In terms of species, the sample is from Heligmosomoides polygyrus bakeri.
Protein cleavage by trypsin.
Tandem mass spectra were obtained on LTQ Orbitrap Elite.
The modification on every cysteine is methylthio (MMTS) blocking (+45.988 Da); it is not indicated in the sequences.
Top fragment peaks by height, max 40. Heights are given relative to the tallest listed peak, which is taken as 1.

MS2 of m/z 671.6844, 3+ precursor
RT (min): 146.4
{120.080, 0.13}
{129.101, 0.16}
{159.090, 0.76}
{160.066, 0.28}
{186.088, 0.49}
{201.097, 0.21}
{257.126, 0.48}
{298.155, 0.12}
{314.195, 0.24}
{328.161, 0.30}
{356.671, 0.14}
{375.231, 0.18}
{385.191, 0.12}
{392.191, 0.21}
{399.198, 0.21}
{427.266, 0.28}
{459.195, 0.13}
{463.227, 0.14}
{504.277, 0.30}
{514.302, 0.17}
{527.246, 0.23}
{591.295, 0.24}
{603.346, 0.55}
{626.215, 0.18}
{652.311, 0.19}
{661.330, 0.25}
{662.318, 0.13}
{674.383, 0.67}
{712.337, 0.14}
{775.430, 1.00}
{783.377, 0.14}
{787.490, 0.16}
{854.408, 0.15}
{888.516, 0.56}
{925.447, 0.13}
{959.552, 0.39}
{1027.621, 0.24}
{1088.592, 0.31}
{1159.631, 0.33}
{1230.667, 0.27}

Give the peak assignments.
{"y3 +SLR": 375.231, "y4 +E": 504.277, "y5 +V": 603.346, "y6 +A": 674.383, "y7 +T": 775.430, "y8 +L": 888.516, "y9 +A": 959.552, "y10 +E": 1088.592, "y11 +A": 1159.631, "y12 +A": 1230.667, "b2 +NA": 186.088, "b3 +A": 257.126, "b4 +A": 328.161, "b5 +A": 399.198, "b8 +ANQ": 712.337, "b9 +A": 783.377, "b10 +A": 854.408, "b11 +A": 925.447}

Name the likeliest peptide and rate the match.
NAAAAANQAAAEALTAVESLR, 0.99

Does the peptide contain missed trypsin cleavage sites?
None were missed.

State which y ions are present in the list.
y3, y4, y5, y6, y7, y8, y9, y10, y11 and y12.